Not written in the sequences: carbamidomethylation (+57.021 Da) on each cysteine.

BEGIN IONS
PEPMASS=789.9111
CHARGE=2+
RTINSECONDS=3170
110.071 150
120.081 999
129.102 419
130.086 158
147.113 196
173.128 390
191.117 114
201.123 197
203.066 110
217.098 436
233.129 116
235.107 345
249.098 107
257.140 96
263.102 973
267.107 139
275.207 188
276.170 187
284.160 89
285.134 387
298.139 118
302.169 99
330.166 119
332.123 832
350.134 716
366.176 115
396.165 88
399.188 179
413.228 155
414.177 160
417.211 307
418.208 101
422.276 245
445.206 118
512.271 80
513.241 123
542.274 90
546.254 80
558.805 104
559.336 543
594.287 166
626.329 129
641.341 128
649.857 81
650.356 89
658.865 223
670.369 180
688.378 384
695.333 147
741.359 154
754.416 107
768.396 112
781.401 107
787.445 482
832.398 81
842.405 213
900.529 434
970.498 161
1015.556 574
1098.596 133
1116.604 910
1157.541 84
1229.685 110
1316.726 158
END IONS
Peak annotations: immonium F at 120.081 | b2 at 263.102 | y9 at 1116.604 | b3-H2O at 332.123 | b3 at 350.134 | y8 at 1015.556 | y4 at 559.336 | y6 at 787.445 | y7 at 900.529 | y1-H2O at 129.102 | internal-SL-CO at 173.128 | internal-HF at 285.134 | y5 at 688.378 | a2 at 235.107 | y3 at 422.276 | y11(2+) at 658.865 | internal-SL at 201.123 | y1 at 147.113 | y2 at 275.207 | internal-FK at 276.170 | y5-H2O at 670.369 | internal-EHF at 414.177 | y1-NH3 at 130.086 | y11 at 1316.726 | internal-HFK at 413.228 | immonium H at 110.071 | internal-EH at 267.107 | y9-H2O at 1098.596 | internal-VEHF at 513.241 | internal-LTD at 330.166 | b4-H2O at 445.206 | internal-VEH at 366.176 | internal-DS at 203.066 | y10 at 1229.685 | internal-EH-H2O at 249.098 | precursor-NH3(2+) at 781.401 | y9(2+) at 558.805 | internal-SLT at 302.169 | internal-HF-CO at 257.140 | internal-EHFK at 542.274 | internal-SLT-H2O at 284.160 | y11-NH3(2+) at 650.356 | internal-EHF-H2O at 396.165 | b10 at 1157.541 | y11-H2O(2+) at 649.857 | b5-H2O at 546.254
Best match: FDSLTDLVEHFKK
How sure: 0.99
Chemical formula: C73H111N17O22; Theoretical neutral mass: 1577.8090 Da; Error: -0.8 ppm; Explained intensity: 82%; Backbone bonds with an ion: 11 of 12; Protein match: Tyrosine-protein phosphatase non-receptor type 6 (PTPN6, P29350); Order taken from the database: F1-D2

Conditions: The sample was prepared from Homo sapiens. MS2 fragmentation method: HCD.